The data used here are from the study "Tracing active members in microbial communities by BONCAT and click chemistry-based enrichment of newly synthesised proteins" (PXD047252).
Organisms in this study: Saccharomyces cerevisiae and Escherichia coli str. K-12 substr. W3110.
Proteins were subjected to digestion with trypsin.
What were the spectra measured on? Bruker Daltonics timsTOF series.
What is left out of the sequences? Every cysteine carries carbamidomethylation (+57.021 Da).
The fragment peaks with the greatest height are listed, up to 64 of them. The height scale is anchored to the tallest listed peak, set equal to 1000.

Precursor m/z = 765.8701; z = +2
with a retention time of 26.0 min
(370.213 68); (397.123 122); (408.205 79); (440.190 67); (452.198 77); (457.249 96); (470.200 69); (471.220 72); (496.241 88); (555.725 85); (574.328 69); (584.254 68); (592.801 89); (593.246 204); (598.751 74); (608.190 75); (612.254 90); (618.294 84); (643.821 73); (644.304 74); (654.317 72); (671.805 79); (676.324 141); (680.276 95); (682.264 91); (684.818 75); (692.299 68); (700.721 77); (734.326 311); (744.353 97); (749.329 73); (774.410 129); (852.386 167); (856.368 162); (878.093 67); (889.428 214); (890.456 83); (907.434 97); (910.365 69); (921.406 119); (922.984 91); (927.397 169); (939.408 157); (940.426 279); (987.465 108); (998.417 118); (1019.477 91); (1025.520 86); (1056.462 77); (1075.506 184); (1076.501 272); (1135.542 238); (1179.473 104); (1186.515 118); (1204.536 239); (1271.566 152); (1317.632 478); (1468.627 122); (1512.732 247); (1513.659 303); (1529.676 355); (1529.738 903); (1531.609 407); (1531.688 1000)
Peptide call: NVLEGEDAETNALR
Estimated probability: 90%
Mods: none; Precursor error: -4.3 ppm; Protein match: DNA topoisomerase 1 (topA, P06612); Position in protein: 644-657; Protein's organism: Escherichia coli; Observed mass: 1529.726 Da; Residues the ladder does not order: N1-V2, G5-E6, A8-E9, T10-R14
Explained peaks: 1317.632 y12 | 1204.536 y11 | 889.428 y8 | 1075.506 y10 | 939.408 b9-H2O | 774.410 y7 | 1186.515 y11-H2O | 496.241 b5-NH3 | 574.328 y5